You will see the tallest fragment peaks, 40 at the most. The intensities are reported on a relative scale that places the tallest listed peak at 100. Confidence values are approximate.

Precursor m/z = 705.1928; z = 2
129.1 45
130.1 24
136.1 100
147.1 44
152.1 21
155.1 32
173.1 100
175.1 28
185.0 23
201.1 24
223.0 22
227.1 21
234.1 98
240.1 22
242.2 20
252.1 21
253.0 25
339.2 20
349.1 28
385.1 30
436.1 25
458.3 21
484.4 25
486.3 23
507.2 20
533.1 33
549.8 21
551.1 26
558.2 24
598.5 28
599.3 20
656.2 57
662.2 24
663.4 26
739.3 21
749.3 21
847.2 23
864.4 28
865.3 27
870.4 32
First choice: S[Phospho]LS[Phospho]DS[Phospho]ESDDSK
Assignment confidence: 0.65
Runners-up: S[Phospho]LS[Phospho]DSES[Phospho]DDSK [0.30]
Protein match: Chromobox protein homolog 3 (Cbx3, P23198)
Protein's organism: Mus musculus
Measured neutral mass: 1408.371 Da
Annotation for the first candidate: 147.1 = y1 +K | 234.1 = y2 +S | 349.1 = y3 +D | 551.1 = y5 +SD | 847.2 = y7 +S[Phospho]E | 129.1 = y1-H2O | 662.2 = y6-H2O | 749.3 = y7-H3PO4 | 864.4 = y8-H3PO4 | 253.0 = a2 | 656.2 = p-H3PO4 2+

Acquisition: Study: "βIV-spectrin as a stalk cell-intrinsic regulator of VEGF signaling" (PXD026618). The sample derives from Mus musculus. Sample details: material: endothelial cells; extract: phosphopeptide enrichment, TiO2. The peptides were measured on Orbitrap Fusion Lumos. Expect fragment mass errors of up to 0.5 m/z.